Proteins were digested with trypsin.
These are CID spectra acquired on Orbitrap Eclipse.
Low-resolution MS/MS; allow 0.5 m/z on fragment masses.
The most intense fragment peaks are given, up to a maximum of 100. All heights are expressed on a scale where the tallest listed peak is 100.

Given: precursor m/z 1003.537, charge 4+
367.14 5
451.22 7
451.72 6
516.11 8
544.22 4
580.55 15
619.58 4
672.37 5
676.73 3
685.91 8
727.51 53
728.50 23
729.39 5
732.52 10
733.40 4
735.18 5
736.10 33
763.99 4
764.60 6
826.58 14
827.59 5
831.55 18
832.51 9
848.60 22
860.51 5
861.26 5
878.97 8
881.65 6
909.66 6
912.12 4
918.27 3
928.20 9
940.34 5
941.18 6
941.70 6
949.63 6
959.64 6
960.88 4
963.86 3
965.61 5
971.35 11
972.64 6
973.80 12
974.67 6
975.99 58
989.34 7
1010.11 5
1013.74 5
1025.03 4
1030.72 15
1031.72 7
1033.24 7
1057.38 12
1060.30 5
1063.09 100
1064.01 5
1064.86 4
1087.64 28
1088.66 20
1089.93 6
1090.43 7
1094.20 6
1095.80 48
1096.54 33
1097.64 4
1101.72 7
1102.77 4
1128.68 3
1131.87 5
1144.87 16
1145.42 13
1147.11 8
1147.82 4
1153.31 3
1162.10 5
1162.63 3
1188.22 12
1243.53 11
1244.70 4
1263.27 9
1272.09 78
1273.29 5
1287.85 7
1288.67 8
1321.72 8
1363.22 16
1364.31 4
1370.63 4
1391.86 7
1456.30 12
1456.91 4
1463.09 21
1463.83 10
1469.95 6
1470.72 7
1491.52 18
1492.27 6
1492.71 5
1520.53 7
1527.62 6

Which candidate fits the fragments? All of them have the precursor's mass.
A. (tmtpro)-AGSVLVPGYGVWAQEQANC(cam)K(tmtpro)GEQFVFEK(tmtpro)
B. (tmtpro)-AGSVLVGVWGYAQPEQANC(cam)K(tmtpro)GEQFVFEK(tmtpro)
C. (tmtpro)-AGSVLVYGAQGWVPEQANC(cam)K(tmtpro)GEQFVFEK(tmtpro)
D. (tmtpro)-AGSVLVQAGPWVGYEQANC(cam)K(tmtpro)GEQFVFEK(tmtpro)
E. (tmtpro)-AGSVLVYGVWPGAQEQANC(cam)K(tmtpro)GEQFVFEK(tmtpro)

D

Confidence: 99%
Peak identities: b8++ at 516.11, y2 at 580.55, b4 at 619.58, y3 at 727.51, y3 iso1 at 728.50, b5 at 732.52, b5 iso1 at 733.40, y4 at 826.58, y4 iso1 at 827.59, b6 at 831.55, b6 iso1 at 832.51, b7 at 959.64, y5 or b16++ at 973.80, y19+++ at 975.99, b8 at 1030.72, b8 iso1 at 1031.72, b9 at 1087.64, b9 iso1 at 1088.66, y6 at 1101.72, y6 iso1 at 1102.77, y15++ at 1243.53, y16++ at 1272.09, y8 at 1287.85, b20++ at 1363.22, y19++ at 1463.09, b12 at 1469.95, y20++ at 1491.52